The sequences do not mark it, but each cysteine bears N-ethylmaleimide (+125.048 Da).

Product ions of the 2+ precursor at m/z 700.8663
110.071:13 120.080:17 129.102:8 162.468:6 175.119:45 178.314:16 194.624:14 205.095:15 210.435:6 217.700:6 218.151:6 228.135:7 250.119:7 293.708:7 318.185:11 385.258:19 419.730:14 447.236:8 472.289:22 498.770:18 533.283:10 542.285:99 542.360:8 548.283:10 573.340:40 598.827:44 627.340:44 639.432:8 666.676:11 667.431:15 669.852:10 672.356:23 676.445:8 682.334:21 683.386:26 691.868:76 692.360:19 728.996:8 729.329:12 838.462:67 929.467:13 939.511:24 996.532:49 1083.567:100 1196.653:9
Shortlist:
  FGISGTHQTSPIR, 0.99
Calculated mass: 1399.7208 Da; Mass error: -2.0 ppm; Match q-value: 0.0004; Order taken from the database: H7-Q8, P11-I12
Ion assignments: 175.12 [y(1)]; 385.26 [y(3)]; 472.29 [y(4)]; 573.34 [y(5)]; 838.46 [y(7)]; 419.73 [y(7) 2+]; 939.51 [y(8)]; 996.53 [y(9)]; 498.77 [y(9) 2+]; 1083.57 [y(10)]; 542.29 [y(10) 2+]; 1196.65 [y(11)]; 598.83 [y(11) 2+]; 627.34 [y(12) 2+]; 205.10 [b(2)]; 318.19 [b(3)]; 929.47 [b(9)]; 683.39 [y(6)-H2O]; 533.28 [y(10)-H2O 2+]; 682.33 [b(7)-H2O]; 691.87 [p-H2O 2+]; 692.36 [p-NH3 2+]; 110.07 [imm. H]; 120.08 [imm. F]

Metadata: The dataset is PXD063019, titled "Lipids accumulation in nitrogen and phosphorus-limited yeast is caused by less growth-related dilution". Species in the dataset: Yarrowia lipolytica and Rhodotorula toruloides. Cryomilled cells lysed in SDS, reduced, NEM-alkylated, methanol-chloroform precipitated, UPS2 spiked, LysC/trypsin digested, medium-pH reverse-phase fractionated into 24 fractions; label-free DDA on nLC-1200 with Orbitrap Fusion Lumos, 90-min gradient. Recorded for this sample: strain: IFO0880; material: cells; method: label-free data-dependent acquisition, Orbitrap Fusion Lumos. Proteins were proteolysed with trypsin. Fragmented using HCD.